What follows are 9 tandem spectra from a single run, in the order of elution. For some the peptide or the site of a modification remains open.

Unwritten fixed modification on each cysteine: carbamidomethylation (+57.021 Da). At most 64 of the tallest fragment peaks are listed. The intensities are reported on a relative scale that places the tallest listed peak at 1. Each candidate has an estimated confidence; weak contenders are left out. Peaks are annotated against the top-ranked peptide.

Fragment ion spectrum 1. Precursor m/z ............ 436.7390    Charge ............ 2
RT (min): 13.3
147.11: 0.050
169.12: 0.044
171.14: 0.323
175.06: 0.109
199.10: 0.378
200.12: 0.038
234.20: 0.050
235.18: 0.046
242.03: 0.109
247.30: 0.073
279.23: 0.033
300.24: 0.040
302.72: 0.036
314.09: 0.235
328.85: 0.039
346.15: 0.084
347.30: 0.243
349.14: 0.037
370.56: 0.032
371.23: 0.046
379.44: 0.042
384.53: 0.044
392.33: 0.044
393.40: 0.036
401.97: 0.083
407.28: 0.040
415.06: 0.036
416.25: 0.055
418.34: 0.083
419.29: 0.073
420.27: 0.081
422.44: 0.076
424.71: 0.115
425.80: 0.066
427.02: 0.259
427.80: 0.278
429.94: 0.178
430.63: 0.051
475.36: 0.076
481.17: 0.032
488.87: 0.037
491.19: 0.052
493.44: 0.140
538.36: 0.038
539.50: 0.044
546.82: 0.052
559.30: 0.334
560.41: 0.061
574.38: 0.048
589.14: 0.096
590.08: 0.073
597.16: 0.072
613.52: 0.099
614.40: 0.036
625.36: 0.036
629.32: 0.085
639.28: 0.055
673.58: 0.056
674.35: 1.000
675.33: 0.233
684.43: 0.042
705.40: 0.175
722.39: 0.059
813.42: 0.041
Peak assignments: 147.11 (y1), 234.20 (y2), 349.14 (y3), 559.30 (y5), 674.35 (y6), 199.10 (b2), 314.09 (b3), 639.28 (b6), 171.14 (a2), 427.80 (p-H2O++), 560.41 (y5 M+1), 675.33 (y6 M+1)
Peptide candidates:
  VVDPLN[+0.9840]SK (0.95)
Chemical formula: C38H65N9O14
Monoisotopic mass: 871.4651 Da
Precursor error: -1.9 ppm
Source protein: Uncharacterized protein (Tb10.6k15.1920, Q38AB0)
Precursor neutral mass: 871.463 Da

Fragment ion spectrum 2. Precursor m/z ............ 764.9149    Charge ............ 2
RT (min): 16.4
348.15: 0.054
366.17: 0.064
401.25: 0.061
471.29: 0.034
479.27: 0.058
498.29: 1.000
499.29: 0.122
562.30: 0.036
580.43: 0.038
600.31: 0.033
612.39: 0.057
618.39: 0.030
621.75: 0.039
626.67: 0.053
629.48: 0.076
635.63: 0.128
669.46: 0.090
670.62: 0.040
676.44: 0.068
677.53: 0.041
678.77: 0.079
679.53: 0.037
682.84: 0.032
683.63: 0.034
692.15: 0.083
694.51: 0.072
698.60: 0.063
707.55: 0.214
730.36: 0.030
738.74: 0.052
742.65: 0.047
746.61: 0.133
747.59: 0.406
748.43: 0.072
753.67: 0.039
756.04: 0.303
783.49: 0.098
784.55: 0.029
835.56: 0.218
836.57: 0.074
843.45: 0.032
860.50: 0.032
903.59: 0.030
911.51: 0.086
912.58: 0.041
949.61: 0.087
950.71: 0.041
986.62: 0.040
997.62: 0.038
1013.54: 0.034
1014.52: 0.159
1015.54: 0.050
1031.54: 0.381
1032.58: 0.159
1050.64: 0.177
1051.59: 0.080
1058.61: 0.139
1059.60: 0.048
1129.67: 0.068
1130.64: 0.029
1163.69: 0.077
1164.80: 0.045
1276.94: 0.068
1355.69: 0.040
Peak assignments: 835.56 (y7), 949.61 (y8), 1050.64 (y9), 1163.69 (y10), 1276.94 (y11), 707.55 (y12++), 366.17 (b3), 479.27 (b4), 580.43 (b5), 694.51 (b6), 635.63 (b11++), 692.15 (b12++), 348.15 (b3-H2O), 562.30 (b5-H2O), 676.44 (b6-H2O), 911.51 (b8-NH3), 1014.52 (a9), 756.04 (p-H2O++), 836.57 (y7 M+1), 912.58 (b8-NH3 M+1), 950.71 (y8 M+1), 1051.59 (y9 M+1), 1164.80 (y10 M+1)
Peptide candidates:
  N[+0.9840]HLLTNPHNNIIK (0.98)
Chemical formula: C67H109N21O20
Monoisotopic mass: 1527.8158 Da
Precursor error: -0.3 ppm
Source protein: Uncharacterized protein (TB927.1.1200, Q4GZ99)
Precursor neutral mass: 1527.815 Da

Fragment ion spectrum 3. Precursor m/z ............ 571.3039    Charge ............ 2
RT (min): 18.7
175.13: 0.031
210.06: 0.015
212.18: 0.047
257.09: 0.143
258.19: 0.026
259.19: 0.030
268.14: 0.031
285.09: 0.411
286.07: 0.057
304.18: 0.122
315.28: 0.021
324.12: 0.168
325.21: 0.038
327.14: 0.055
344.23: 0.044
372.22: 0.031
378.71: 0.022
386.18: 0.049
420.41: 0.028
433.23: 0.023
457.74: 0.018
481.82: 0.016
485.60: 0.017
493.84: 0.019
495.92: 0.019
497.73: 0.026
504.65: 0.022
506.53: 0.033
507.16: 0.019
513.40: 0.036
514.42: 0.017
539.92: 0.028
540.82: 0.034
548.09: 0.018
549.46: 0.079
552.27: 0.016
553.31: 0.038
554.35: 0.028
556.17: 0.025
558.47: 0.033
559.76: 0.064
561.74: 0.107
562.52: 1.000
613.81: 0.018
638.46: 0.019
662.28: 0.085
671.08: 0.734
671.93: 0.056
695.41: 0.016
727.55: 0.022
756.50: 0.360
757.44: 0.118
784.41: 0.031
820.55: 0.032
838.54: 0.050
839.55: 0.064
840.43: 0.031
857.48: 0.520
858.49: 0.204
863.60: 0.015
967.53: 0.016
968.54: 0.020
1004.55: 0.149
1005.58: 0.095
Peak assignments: 175.13 (y1), 304.18 (y2), 433.23 (y3), 756.50 (y6), 378.71 (y6++), 857.48 (y7), 1004.55 (y8), 285.09 (b2), 386.18 (b3), 838.54 (b7), 967.53 (b8), 839.55 (y7-H2O), 268.14 (b2-NH3), 820.55 (b7-H2O), 257.09 (a2), 562.52 (p-H2O++), 757.44 (y6 M+1), 858.49 (y7 M+1), 1005.58 (y8 M+1)
Peptide candidates:
  HFTPLLQ[+0.9840]ER (0.99)
Chemical formula: C52H80N14O15
Monoisotopic mass: 1140.5928 Da
Precursor error: +0.4 ppm
Precursor neutral mass: 1140.593 Da

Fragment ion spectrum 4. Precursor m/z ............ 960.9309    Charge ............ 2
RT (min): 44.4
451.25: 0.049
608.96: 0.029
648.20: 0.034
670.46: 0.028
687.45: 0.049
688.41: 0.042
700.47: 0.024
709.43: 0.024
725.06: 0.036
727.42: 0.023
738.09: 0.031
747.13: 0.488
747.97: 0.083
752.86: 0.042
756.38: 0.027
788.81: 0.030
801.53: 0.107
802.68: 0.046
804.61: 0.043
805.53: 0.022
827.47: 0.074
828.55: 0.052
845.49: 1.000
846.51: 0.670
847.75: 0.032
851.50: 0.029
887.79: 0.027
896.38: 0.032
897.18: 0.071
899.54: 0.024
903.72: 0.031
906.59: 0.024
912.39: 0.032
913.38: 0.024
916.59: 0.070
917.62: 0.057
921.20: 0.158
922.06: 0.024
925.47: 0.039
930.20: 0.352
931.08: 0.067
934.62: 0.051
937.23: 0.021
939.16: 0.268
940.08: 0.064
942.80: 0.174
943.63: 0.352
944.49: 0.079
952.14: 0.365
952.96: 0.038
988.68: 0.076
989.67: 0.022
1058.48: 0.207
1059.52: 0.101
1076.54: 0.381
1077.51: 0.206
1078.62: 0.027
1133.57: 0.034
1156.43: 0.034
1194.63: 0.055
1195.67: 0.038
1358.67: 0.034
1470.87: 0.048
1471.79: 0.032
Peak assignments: -
Peptide candidates: no confident match
Precursor neutral mass: 1919.847 Da

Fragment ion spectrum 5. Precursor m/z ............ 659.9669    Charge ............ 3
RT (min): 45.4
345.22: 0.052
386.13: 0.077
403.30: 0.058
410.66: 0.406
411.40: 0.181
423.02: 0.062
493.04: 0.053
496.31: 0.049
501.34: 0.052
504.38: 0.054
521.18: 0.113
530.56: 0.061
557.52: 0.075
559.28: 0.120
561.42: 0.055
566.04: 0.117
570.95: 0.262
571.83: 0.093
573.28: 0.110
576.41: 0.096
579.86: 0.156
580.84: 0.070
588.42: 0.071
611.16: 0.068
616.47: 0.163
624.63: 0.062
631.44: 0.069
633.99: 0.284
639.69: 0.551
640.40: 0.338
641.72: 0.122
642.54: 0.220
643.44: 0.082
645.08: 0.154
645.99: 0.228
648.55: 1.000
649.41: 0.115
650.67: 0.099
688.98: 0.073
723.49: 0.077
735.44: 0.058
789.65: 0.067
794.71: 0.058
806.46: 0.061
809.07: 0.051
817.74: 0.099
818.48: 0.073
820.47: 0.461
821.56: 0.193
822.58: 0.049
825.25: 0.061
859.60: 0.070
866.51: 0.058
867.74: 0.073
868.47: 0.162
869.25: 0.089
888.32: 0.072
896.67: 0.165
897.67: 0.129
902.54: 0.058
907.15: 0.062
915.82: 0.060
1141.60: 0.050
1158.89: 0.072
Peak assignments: 576.41 (y5), 723.49 (y6), 820.47 (y7), 410.66 (y7++), 817.74 (y16++), 896.67 (y18++), 345.22 (b3), 579.86 (b12++), 902.54 (y8-NH3), 640.40 (y12-H2O++), 521.18 (b11-H2O++), 570.95 (b12-H2O++), 821.56 (y7 M+1)
Peptide candidates:
  WGTGAEGYGTGVPFSDQVK with a sodium ion in place of a proton (+21.982 Da) (unlocalised) (0.40)
Precursor neutral mass: 1976.879 Da

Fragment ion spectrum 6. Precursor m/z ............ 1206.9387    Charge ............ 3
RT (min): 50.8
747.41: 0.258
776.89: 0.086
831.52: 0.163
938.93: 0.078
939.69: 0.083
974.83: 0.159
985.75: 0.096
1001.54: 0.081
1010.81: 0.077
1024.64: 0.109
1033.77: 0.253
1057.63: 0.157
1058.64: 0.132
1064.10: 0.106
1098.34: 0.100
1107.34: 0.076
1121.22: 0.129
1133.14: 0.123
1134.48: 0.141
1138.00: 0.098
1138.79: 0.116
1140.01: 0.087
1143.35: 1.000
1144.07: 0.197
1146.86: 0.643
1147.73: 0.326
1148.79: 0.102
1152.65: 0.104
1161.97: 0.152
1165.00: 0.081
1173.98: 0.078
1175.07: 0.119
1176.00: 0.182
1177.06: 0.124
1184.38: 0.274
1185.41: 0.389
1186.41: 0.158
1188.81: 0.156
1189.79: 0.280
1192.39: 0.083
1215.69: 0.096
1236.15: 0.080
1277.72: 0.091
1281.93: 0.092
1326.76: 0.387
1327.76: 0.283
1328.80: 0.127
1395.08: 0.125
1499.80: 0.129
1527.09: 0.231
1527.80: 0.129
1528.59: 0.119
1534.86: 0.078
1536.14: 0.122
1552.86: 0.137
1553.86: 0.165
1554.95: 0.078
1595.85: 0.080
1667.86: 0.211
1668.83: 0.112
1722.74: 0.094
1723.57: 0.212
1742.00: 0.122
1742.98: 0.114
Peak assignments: 831.52 (y6), 1057.63 (y8), 1326.76 (y11), 1742.00 (y16), 985.75 (y18++), 1236.15 (y22++), 1595.85 (y28++), 1173.98 (y31+++), 1277.72 (b11), 1552.86 (b13), 776.89 (b13++), 939.69 (b16++), 1010.81 (b18++), 1146.86 (b21++), 1176.00 (b22++), 1281.93 (b24++), 1395.08 (b26++), 1534.86 (b13-H2O), 1001.54 (b9-H2O or b18-H2O++), 1058.64 (y8 M+1), 1327.76 (y11 M+1), 1553.86 (b13 M+1), 1742.98 (y16 M+1)
Peptide candidates:
  VTVEHPDKLEEKFPQ[+0.9840]VAATGDGPDIIFWAHDR (0.35)
  VTVEHPDKLEEKFPQVAATGDGPDIIFWAHDR isolated at M+1 (0.20)
The 1 Da shift has two readings: isotope or deamidation.
Precursor neutral mass: 3617.794 Da

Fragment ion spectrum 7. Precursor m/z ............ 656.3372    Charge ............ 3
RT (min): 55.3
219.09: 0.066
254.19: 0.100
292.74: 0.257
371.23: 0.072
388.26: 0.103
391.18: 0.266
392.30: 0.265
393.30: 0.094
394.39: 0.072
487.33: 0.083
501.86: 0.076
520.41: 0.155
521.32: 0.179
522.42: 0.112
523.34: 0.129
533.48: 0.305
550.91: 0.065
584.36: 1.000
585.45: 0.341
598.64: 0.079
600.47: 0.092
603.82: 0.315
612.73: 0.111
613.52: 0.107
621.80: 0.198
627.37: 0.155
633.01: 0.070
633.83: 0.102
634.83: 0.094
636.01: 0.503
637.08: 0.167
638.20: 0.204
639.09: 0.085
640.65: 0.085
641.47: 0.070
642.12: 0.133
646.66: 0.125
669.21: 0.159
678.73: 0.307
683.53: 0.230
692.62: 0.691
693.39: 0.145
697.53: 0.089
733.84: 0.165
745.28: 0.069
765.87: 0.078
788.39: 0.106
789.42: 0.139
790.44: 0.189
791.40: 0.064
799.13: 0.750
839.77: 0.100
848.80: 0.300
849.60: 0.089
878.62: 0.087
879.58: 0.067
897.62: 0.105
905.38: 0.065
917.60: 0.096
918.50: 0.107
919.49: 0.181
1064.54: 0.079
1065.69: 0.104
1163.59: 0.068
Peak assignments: 388.26 (y3), 487.33 (y4), 584.36 (y5), 292.74 (y5++), 697.53 (y6), 501.86 (y9++), 733.84 (y13++), 799.13 (y14++), 848.80 (y15++), 905.38 (y16++), 600.47 (b11++), 636.01 (b12++), 692.62 (b13++), 254.19 (b3-H2O), 683.53 (b13-H2O++), 585.45 (y5 M+1)
Peptide candidates:
  ASIVMEQPSSFAIPVVNR + a sodium ion in place of a proton (+21.982 Da) (site open) (0.90)
Source protein: Uncharacterized protein (Tb06.4M18.770, Q584S1)
Precursor neutral mass: 1965.990 Da

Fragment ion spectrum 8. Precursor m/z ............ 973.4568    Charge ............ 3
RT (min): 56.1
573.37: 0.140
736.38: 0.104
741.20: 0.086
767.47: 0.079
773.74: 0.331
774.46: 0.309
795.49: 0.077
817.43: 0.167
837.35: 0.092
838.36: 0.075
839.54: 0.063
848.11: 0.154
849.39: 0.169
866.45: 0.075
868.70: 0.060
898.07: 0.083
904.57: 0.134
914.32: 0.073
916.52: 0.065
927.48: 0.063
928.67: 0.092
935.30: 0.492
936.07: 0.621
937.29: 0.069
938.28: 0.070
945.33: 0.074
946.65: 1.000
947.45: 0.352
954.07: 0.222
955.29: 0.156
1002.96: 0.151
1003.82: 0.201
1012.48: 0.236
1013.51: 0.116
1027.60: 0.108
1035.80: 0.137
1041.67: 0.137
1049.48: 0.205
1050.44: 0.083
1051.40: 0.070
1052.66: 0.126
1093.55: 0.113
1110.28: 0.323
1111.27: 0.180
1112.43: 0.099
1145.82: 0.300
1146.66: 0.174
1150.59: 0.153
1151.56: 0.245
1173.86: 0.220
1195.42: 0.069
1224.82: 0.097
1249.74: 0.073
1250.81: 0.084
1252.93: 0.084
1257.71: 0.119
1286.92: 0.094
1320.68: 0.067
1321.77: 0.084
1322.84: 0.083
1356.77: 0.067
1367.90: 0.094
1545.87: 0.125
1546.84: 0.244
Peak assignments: 736.38 (y6), 849.39 (y7), 1012.48 (y8), 1224.82 (y10), 1546.84 (y13), 773.74 (y13++), 898.07 (y15++), 946.65 (y16++), 1002.96 (y17++), 1052.66 (y18++), 1110.28 (y19++), 1145.82 (y20++), 1195.42 (y21++), 1252.93 (y22++), 1367.90 (y24++), 936.07 (y25+++), 914.32 (b9), 1027.60 (b10), 848.11 (b16++), 904.57 (b17++), 954.07 (b18++), 1035.80 (b19++), 1257.71 (b23++), 1093.55 (y9-H2O), 1013.51 (y8 M+1)
Peptide candidates:
  LADDDVADVLPPEHGQLVYLSEDETR with a sodium ion in place of a proton (+21.982 Da); the site is not settled (0.90)
Source protein: RESC1/2 CYTH-like domain-containing protein (Tb07.22O10.680, Q57XL7)
Precursor neutral mass: 2917.349 Da

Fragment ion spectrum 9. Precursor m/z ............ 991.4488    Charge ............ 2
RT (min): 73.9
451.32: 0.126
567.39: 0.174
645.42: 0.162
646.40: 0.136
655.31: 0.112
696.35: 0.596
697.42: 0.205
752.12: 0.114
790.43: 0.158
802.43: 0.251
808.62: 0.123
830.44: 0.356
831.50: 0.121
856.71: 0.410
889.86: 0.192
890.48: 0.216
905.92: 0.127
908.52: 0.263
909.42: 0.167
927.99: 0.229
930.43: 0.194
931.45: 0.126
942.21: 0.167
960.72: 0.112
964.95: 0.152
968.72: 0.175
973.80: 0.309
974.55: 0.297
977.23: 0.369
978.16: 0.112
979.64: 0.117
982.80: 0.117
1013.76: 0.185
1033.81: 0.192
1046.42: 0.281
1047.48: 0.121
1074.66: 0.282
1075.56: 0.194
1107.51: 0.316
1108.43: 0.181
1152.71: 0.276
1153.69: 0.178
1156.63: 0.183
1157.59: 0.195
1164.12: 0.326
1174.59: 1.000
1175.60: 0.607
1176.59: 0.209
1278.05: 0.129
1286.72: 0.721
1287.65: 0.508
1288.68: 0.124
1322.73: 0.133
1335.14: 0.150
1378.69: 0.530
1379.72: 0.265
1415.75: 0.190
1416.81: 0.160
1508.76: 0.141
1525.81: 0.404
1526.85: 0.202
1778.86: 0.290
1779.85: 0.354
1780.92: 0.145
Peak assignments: 567.39 (y5), 696.35 (y6), 930.43 (y8), 1174.59 (y10), 1378.69 (y12), 1525.81 (y13), 856.71 (y15++), 905.92 (y16++), 808.62 (b8), 1286.72 (b12), 1415.75 (b13), 1778.86 (b16), 1157.59 (y10-NH3), 1508.76 (y13-NH3), 790.43 (b8-H2O), 982.80 (p-H2O++), 697.42 (y6 M+1), 931.45 (y8 M+1), 1175.60 (y10 M+1), 1287.65 (b12 M+1), 1379.72 (y12 M+1), 1416.81 (b13 M+1), 1526.85 (y13 M+1), 1779.85 (b16 M+1)
Peptide candidates:
  GNVSVFGFPFPDESFEGK and a sodium ion in place of a proton (+21.982 Da), position not fixed by the fragments (0.90)
Source protein: Peptidyl-prolyl cis-trans isomerase (Tb07.28B13.640, Q57WF8)
Precursor neutral mass: 1980.883 Da

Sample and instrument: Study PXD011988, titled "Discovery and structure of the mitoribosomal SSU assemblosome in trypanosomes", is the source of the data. Sample origin: Trypanosoma brucei brucei TREU927. Digestion was done with trypsin. The spectra were recorded on LTQ Orbitrap Elite. Fragment masses are of low resolution, good to about 0.5 m/z.